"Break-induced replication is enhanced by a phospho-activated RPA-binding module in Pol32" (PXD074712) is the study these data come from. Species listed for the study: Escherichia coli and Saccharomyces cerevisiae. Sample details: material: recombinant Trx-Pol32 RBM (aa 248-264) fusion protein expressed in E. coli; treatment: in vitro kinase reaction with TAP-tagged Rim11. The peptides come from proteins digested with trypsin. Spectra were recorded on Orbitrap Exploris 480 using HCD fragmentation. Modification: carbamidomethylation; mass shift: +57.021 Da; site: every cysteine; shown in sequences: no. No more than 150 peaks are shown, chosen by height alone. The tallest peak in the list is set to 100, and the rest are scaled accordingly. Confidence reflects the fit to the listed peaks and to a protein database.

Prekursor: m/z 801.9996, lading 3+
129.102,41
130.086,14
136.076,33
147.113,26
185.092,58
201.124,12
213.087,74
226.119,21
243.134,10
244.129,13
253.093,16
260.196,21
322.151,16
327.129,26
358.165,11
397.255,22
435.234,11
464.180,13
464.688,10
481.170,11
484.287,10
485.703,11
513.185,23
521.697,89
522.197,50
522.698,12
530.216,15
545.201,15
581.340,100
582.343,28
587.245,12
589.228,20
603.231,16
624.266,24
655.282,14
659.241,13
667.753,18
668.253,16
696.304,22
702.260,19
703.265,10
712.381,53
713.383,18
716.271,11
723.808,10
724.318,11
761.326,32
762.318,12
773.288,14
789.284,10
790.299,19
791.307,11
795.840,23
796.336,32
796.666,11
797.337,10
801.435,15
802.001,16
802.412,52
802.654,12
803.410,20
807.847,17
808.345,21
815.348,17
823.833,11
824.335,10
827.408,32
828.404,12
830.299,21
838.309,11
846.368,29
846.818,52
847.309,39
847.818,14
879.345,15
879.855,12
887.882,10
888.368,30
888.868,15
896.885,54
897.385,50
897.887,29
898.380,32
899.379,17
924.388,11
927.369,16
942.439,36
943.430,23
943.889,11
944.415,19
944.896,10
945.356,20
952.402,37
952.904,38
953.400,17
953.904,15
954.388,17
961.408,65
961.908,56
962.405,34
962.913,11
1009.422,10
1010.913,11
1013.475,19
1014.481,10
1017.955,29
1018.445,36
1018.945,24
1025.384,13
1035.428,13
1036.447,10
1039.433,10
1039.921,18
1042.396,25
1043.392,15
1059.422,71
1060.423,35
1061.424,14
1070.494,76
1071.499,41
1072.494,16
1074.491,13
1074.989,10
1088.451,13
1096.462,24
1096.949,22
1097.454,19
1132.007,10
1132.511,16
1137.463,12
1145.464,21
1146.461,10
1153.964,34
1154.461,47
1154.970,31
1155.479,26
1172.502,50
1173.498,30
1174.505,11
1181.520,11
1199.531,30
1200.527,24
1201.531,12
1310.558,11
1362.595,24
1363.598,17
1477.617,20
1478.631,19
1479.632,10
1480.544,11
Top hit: PDNGNYEHDYEGADDMPSHIK [high]
Modifications: none
Formula: C101H142N28O39S
Precursor mass error: +2.5 ppm
Intensity explained: 48%
Bond coverage: 18 of 20
Taxon: Escherichia coli
Measured neutral mass: 2402.977 Da
Annotation: y1-18 129.10, y1-17 130.09, immonium Y 136.08, y1 147.11, a2 185.09, b2 213.09, internal HD 253.09, y2 260.20, internal PSH 322.15, b3 327.13, y3 397.26, internal PSHI 435.23, b8^2+ 464.18, b5-17 481.17, y4 484.29, b9-17^2+ 513.19, b9^2+ 521.70, b9^2+ isotope 522.20, b9^2+ 2nd isotope 522.70, internal YEHD 545.20, y5 581.34, y5 isotope 582.34, b10^2+ 603.23, b11-17^2+ 659.24, b11^2+ 667.75, b11^2+ isotope 668.25, y6 712.38, y6 isotope 713.38, b14^2+ 789.28, b7 790.30, b7 isotope 791.31, prec^3+ 802.00, y14^2+ 807.85, y14^2+ isotope 808.35, y7 827.41, y7 isotope 828.40, b15^2+ 846.82, b8 927.37, y8 942.44, y17^2+ 1010.91, y9 1013.48, y9 isotope 1014.48, y18^2+ 1039.43, b9 1042.40, b9 isotope 1043.39, y10 1070.49, y10 isotope 1071.50, y10 2nd isotope 1072.49, y19^2+ 1096.46, y20-17^2+ 1145.46, y20^2+ 1153.96, y20^2+ isotope 1154.46, y20^2+ 2nd isotope 1154.97, y20^2+ 3rd isotope 1155.48, y11-18 1181.52, y11 1199.53, y11 isotope 1200.53, y11 2nd isotope 1201.53, y12 1362.60, y12 isotope 1363.60, y13 1477.62, y13 isotope 1478.63, y13 2nd isotope 1479.63